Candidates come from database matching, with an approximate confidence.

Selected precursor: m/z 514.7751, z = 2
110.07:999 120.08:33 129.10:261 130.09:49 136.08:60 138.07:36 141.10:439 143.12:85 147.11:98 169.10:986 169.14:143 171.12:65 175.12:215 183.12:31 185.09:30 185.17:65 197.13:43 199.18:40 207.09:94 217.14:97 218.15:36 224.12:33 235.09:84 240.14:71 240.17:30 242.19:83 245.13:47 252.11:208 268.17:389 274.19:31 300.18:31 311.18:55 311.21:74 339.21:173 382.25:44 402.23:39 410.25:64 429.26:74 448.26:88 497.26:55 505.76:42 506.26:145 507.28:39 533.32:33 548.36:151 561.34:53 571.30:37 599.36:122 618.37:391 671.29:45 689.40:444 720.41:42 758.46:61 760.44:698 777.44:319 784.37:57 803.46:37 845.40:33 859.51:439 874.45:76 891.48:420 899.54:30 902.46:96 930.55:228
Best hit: HNGGDFILR
Confidence: confident
Molecular formula: C45H69N15O13
Peaks accounted for:
110.07 999 imm(H)
120.08 33 imm(F)
129.10 261 ?
130.09 49 ?
136.08 60 ?
138.07 36 ?
141.10 439 ?
143.12 85 ?
147.11 98 ?
169.10 986 ?
169.14 143 ?
171.12 65 ?
175.12 215 y_1
183.12 31 ?
185.09 30 ?
185.17 65 ?
197.13 43 ?
199.18 40 ?
207.09 94 ?
217.14 97 ?
218.15 36 ?
224.12 33 a_2
235.09 84 b_2-NH3
240.14 71 ?
240.17 30 ?
242.19 83 ?
245.13 47 ?
252.11 208 b_2
268.17 389 ?
274.19 31 ?
300.18 31 ?
311.18 55 ?
311.21 74 ?
339.21 173 ?
382.25 44 ?
402.23 39 ?
410.25 64 ?
429.26 74 ?
448.26 88 ?
497.26 55 ?
505.76 42 ?
506.26 145 prec-NH3++
507.28 39 ?
533.32 33 ?
548.36 151 y_4
561.34 53 ?
571.30 37 ?
599.36 122 ?
618.37 391 ?
671.29 45 ?
689.40 444 ?
720.41 42 y_6
758.46 61 ?
760.44 698 ?
777.44 319 y_7
784.37 57 ?
803.46 37 ?
845.40 33 ?
859.51 439 ?
874.45 76 y_8-NH3
891.48 420 y_8
899.54 30 ?
902.46 96 ?
930.55 228 ?

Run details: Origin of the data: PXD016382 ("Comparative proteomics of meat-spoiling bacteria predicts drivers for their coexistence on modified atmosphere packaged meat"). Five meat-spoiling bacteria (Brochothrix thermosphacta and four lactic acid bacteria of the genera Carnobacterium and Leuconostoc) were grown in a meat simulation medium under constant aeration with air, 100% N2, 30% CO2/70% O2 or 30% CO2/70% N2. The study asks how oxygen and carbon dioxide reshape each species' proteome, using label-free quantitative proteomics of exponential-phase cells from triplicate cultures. Recorded for this sample: material: bacterial cells; medium: meat simulation medium; time: exponential growth phase. Peptides were generated by digestion with trypsin. How were the spectra acquired? On Q Exactive HF-X, using HCD.